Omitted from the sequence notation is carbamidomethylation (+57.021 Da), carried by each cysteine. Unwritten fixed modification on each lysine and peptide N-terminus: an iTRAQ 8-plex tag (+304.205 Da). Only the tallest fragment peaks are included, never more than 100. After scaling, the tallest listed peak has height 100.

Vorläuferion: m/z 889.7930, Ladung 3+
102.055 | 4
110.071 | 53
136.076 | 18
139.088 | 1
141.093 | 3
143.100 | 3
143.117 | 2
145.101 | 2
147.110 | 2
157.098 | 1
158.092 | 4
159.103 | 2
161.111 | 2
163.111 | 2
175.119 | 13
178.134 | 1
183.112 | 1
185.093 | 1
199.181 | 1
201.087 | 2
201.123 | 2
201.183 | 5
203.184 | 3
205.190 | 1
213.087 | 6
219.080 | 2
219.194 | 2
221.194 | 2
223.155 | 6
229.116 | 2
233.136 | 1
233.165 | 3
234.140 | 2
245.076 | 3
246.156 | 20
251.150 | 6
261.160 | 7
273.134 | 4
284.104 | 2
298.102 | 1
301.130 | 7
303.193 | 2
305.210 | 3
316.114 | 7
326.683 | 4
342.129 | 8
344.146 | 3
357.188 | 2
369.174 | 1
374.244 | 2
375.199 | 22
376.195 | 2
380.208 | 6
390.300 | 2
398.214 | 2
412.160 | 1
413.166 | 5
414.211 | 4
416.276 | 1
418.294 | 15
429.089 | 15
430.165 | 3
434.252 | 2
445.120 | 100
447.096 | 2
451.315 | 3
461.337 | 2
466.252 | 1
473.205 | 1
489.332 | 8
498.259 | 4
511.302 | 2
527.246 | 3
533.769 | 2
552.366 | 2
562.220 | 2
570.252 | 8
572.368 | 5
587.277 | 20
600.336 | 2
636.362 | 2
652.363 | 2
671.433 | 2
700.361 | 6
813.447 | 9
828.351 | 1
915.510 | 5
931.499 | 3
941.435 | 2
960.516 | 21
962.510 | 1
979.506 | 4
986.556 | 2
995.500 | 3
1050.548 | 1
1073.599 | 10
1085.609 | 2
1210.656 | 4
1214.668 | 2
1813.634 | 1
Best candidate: LAM(diox)VEDAVEYHLFLIPDEAR 90%
PTMs: dioxidation on M3
Elemental formula: C113[13C]7H187N28[15N]O37S
Calculated monoisotopic mass: 2666.3569 Da
Mass error: +0.1 ppm
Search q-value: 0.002
Identified fragments:
102.055: imm E
110.071: imm H
136.076: imm Y
158.092: y1-17
175.119: y1
185.093: internal-PD-28
201.087: internal-EA
201.123: internal-VE-28
213.087: internal-PD
223.155: internal-HL-28
229.116: internal-VE
233.165: internal-LF-28
245.076: internal-ED
246.156: y2
251.150: internal-HL
261.160: internal-LF
273.134: internal-YH-28
298.102: internal-EDA-18
301.130: internal-YH
305.210: cleaved tag
316.114: internal-EDA
342.129: internal-PDE
344.146: internal-VED
357.188: y3-18
374.244: internal-LFL
375.199: y3
376.195: y3 13C
390.300: a1
398.214: internal-HLF
412.160: internal-EYH-18
413.166: internal-PDEA
414.211: internal-YHL
418.294: b1
430.165: internal-EYH
461.337: a2
473.205: y4-17
489.332: b2
511.302: internal-HLFL
570.252: y5-17
587.277: y5
652.363: b3
700.361: y6
813.447: y7
960.516: y8
995.500: b6
1073.599: y9
1210.656: y10

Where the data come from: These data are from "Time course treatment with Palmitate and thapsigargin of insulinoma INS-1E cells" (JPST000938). The sample was sourced from Rattus rattus. Sample conditions: material: INS-1E insulinoma cells; strain: INS-1E. Cleaved with trypsin. The spectra come from LTQ Orbitrap Velos, and fragmentation was by HCD.